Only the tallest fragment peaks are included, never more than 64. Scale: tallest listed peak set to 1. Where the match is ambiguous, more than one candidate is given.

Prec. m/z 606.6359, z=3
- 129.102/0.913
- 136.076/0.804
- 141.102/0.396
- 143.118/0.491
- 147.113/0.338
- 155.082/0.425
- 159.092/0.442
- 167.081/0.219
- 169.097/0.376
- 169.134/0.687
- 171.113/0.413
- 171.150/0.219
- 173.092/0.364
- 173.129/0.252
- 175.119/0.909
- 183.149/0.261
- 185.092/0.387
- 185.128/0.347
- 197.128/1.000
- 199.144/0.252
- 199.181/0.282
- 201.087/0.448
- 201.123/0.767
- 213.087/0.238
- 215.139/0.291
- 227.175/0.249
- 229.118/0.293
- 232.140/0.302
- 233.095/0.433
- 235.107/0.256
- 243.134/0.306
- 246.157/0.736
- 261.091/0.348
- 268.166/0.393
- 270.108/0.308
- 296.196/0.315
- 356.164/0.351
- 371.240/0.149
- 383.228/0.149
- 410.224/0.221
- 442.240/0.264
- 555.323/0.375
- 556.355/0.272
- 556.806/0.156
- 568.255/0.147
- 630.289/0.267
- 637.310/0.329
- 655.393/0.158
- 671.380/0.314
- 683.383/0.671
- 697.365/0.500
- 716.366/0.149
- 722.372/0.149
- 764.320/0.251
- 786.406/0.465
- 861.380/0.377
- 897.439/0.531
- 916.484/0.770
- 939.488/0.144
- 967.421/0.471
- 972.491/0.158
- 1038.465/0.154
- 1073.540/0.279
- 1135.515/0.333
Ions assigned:
y1 175.119
y2 232.140
y8 967.421
y9 1038.465
y10 1135.515
y10^2 568.255
b4 442.240
b5 555.323
b6 683.383
immonium W 159.092
Candidate peptides:
* RLDGLQPAGDFTWEGR | probable
Mods: none
Theoretical neutral mass: 1816.8856 Da
Precursor error: +0.1 ppm
Intensity explained: 17%
Cleavages seen: 7 of 15
Protein's organism: Myxococcus xanthus

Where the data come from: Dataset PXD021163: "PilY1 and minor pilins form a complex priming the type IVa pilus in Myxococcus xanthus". This one is from Myxococcus xanthus DK 1622. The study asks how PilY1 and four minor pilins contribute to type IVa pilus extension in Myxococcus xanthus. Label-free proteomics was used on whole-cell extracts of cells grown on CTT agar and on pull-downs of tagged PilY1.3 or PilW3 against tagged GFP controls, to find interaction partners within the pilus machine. Conditions of this sample: strain: DK1622 derivative. The enzyme used for digestion was trypsin. Tandem mass spectra were obtained on Q Exactive.